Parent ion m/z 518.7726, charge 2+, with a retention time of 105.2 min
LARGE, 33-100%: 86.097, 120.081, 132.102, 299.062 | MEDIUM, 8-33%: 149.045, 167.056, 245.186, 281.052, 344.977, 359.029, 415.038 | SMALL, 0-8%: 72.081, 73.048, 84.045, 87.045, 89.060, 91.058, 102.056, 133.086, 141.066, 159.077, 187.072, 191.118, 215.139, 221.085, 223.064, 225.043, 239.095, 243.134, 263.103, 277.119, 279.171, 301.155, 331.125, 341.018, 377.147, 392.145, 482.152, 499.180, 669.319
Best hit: QESTIGAAFL
Confidence in the match: toss-up, 60%
Close rivals: another sequence or form (toss-up, 40%)
Ions assigned: 132.102 y1, 279.171 y2, 669.319 b7-H2O, 84.045 imm E-H2O, 86.097 imm L/I, 102.056 imm E, 120.081 imm F

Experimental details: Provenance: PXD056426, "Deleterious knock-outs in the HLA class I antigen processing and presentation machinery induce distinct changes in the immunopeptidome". Organism(s): Homo sapiens. Recorded for this sample: strain: HAP1; material: cultured cells; extract: HLA class I immunopeptides (W6/32 immunoprecipitation). The analysis was done without digesting the sample with a protease. MS/MS on Q Exactive HF, fragmentation by HCD.